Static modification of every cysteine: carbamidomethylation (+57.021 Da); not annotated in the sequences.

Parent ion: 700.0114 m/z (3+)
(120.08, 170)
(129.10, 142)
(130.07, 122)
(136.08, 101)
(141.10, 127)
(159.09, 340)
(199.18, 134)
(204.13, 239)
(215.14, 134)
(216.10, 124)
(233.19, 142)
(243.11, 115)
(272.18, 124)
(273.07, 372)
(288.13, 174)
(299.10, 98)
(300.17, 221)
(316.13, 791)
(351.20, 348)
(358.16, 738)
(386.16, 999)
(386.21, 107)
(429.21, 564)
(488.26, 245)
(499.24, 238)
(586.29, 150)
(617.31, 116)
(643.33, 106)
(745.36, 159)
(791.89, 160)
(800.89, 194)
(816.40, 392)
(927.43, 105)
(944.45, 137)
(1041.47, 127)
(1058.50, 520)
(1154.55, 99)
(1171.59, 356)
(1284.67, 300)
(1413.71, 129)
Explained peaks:
y2 204.13
y3 351.20
y4 488.26
y5 617.31
y6 745.36
y7 816.40
y8 944.45
y9 1058.50
y10 1171.59
y10++ 586.29
y11 1284.67
y12 1413.71
b2 273.07
b3 386.16
b4 499.24
b7 927.43
y1-H2O 129.10
y9-NH3 1041.47
y10-NH3 1154.55
y13-NH3++ 791.89
a3 358.16
internal-NQ 243.11
internal-IW-CO 272.18
internal-WE-CO 288.13
internal-IW 300.17
internal-WE 316.13
internal-IWE 429.21
immonium F 120.08
immonium W 159.09
Assignment: (fo)-EDLIWELLNQAQEHFGK (0.90)
Monoisotopic mass: 2097.0167 Da | Matched intensity: 86% | Neutral mass: 2097.012 Da

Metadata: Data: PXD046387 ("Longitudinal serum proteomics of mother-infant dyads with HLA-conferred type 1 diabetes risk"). The sample was obtained from Homo sapiens. The sample: material: cord blood serum; clinical group: HLA-conferred type 1 diabetes risk; time: birth. Proteolytic enzyme: trypsin. Spectra were recorded on Q Exactive HF using HCD fragmentation.